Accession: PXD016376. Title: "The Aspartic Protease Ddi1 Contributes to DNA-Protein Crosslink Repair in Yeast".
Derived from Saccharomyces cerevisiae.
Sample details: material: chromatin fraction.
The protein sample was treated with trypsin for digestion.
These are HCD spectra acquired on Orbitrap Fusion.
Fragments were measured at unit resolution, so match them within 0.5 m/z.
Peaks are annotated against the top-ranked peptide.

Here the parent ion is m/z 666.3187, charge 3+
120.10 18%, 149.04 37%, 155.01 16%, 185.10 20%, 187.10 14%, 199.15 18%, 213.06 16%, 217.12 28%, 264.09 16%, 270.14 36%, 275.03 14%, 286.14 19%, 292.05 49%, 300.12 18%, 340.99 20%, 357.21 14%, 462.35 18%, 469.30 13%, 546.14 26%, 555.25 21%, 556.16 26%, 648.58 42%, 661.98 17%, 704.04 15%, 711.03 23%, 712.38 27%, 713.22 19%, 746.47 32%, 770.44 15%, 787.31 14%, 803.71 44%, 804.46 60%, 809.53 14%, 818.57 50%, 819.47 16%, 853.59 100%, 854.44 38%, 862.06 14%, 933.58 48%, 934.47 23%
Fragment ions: 853.59 y15++ | 292.05 b2 | 933.58 y16++ | 803.71 y14++ | 270.14 y2 | 746.47 y13++ | 711.03 y12++ | 155.01 y1 | 264.09 a2
Sequences that fit: {"MC[+57.0215]VDAVLSLDR[+10.0083]NDLDDK[+8.0142]": "90%"}
Modified residues: carbamidomethylation on C2, a heavy SILAC label on R11 and a heavy SILAC label on K17 | Calculated mass: 1995.9360 Da | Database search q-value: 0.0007 | Protein: T-complex protein 1 subunit eta (CCT7, P42943) | Position in protein: 181-197 | Neutral mass: 1995.934 Da